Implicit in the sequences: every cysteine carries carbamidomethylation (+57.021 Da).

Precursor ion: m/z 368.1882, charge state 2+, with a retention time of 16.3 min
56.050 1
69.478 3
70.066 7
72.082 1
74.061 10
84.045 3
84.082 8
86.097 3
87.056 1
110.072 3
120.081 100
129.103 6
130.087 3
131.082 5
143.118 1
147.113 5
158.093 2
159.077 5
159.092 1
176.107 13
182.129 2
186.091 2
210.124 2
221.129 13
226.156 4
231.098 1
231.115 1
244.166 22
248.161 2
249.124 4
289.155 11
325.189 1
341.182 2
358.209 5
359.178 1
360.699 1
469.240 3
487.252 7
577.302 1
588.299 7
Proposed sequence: TGPTMTK - firm, 98%
Error: -1.9 ppm
Share of listed intensity explained: 24%
Bond coverage: 3 of 6
Species: Mus musculus
Observed mass: 734.362 Da
Marked peaks:
imm P 70.07
a1 74.06
imm K-NH3 84.08
y1-H2O 129.10
y1-NH3 130.09
a2 131.08
y1 147.11
b2 159.08
y2 248.16
y5^2 289.16
y5 577.30

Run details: Sample species: Mus musculus. Sample details: material: primary hepatocytes; genotype: liver-specific Cluh knockout. The proteins underwent trypsin digestion. Mass spectrometer Q Exactive, fragmentation HCD.